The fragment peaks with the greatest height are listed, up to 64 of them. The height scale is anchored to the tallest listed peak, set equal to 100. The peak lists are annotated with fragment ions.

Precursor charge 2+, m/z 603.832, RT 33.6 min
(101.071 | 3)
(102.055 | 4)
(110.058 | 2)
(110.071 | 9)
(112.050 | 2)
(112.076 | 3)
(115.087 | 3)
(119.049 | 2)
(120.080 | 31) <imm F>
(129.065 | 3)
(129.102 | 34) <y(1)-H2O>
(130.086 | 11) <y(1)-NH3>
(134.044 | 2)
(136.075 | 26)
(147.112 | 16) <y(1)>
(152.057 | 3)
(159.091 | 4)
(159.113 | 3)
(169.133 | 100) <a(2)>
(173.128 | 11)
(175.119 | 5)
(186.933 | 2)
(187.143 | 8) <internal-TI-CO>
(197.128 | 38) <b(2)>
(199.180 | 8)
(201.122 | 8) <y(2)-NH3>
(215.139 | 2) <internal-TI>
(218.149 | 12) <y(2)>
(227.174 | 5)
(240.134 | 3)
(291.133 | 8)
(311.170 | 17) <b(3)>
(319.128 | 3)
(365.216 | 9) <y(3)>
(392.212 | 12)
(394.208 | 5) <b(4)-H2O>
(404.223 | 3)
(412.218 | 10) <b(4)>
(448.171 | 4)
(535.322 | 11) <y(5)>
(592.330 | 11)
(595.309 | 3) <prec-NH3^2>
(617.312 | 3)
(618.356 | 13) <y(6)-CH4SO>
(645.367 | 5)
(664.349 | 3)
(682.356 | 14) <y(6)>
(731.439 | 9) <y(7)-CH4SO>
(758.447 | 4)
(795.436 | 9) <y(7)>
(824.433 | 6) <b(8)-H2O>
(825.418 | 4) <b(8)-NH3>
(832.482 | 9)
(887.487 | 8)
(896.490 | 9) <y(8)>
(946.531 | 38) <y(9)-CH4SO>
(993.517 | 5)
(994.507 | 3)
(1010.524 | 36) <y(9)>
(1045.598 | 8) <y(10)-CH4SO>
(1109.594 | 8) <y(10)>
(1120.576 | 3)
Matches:
1. PVNTIM[Oxidation]GLFAK - 99%
Modifications: oxidation on M6
Share of listed intensity explained: 72%
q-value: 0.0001
Species: Vibrio cholerae
Measured neutral mass: 1205.649 Da
Order not fixed by the main ion series: G7-L8

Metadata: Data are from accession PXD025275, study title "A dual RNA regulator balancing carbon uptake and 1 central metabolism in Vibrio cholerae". The analysed material came from Vibrio cholerae O1 biovar El Tor str. N16961. Sample details: material: cell lysate immunoprecipitate; genotype: wild type with SPA-tagged vcdP over-expression plasmid; treatment: anti-FLAG pull-down; medium: LB; time: mid-log phase. For digestion, trypsin was used. Instrument: Q Exactive Plus (fragmentation by HCD).